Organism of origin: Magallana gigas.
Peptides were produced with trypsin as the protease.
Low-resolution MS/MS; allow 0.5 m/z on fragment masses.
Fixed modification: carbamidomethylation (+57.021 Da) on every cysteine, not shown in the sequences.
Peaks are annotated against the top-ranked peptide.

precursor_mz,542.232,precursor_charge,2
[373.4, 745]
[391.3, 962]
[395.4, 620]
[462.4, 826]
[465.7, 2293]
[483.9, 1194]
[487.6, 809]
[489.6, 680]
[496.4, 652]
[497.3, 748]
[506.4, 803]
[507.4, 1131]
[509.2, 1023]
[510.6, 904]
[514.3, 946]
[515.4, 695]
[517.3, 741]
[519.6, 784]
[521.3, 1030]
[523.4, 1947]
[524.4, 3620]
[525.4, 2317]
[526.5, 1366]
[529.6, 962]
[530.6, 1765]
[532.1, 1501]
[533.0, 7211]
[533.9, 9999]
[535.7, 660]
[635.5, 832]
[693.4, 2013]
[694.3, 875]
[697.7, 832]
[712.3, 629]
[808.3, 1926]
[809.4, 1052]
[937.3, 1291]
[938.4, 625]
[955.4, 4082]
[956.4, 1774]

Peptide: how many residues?
Its length is 8 residues.

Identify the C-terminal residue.
That is lysine (K).

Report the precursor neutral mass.
Evaluating 2 × (m/z − 1.00728) gives 1082.449 Da.

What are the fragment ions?
y7 at 955.4; b3 +KFD at 391.3; b7 at 937.3; y5 or b5-H2O at 693.4; y6 or b6 at 808.3; p-H2O 2+ at 533.0; y7 M+1 at 956.4

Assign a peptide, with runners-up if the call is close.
{"KFDCCPEK": "confident"}

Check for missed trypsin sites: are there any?
Number missed: 1, directly after K1.

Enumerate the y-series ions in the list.
y7.